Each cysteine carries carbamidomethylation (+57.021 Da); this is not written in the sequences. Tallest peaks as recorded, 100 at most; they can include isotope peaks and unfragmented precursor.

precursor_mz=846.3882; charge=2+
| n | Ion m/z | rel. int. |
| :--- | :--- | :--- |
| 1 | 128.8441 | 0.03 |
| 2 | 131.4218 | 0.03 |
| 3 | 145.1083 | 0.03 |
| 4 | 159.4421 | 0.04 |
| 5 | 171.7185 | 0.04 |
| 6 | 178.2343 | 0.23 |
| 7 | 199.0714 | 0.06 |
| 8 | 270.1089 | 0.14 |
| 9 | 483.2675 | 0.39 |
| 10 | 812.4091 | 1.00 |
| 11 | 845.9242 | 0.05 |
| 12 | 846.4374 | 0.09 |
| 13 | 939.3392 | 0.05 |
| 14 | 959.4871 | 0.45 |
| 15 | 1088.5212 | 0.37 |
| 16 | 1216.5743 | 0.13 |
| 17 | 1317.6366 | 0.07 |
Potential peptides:
- DTASTQEFPTMPGGPR (prob. 90%)
Formula: C71H110N20O26S; Monoisotopic mass: 1690.7621 Da; Error: -0.1 ppm; Intensity explained: 82%; Backbone bonds with an ion: 6 of 15; Precursor neutral mass: 1690.762 Da; Peptide ends: one end was not made by the enzyme
Ion assignments:
mz,ion
199.0714,b2-H2O+
270.1089,b3-H2O+
483.2675,y5+
812.4091,y8+
959.4871,y9+
1088.5212,y10+
1216.5743,y11+
1317.6366,y12+

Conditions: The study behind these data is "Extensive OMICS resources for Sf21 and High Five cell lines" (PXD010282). The study covers Spodoptera frugiperda and Trichoplusia ni. Experimental condition: strain: High Five; material: cells; extract: tryptic peptides, high pH reversed-phase prefractionated; method: MaxQuant Andromeda peak list, HCD FTMS. The enzyme used for digestion was trypsin. Fragment peaks have been charge-reduced to 1+ wherever their charge could be determined.